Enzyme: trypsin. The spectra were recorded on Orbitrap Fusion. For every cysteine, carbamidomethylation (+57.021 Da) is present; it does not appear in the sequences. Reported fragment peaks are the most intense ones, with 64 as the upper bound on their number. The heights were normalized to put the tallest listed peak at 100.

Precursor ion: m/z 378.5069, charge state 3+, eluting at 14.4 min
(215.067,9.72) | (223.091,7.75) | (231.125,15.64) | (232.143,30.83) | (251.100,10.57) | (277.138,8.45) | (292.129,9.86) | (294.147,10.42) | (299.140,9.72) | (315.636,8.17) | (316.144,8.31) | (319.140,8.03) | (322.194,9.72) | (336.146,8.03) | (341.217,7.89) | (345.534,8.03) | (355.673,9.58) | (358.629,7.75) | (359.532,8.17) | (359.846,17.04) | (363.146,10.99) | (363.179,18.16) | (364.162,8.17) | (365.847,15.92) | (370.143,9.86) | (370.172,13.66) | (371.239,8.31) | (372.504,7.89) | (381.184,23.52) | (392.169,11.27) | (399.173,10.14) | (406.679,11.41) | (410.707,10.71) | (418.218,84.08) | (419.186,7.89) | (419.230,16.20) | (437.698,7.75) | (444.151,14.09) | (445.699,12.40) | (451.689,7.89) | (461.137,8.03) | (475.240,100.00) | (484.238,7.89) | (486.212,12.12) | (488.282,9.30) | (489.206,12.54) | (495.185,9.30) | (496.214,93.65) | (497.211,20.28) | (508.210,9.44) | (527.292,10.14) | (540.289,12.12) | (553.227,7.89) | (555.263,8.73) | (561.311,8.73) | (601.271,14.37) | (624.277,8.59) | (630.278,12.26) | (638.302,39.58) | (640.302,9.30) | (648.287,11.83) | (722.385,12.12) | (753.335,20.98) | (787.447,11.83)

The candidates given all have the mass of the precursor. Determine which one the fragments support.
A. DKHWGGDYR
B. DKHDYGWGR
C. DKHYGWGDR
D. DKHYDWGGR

DKHDYGWGR, choice B. Matched b and y ions per candidate: 4 for A, 9 for B, 4 for C and 6 for D.

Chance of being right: 0.99
Labelled peaks: 232.143 y2, 418.218 y3, 475.240 y4, 638.302 y5, 753.335 y6, 445.699 y7^2, 381.184 b3, 496.214 b4, 451.689 b7^2, 363.179 b3-H2O, 364.162 b3-NH3, 372.504 precursor-H2O^3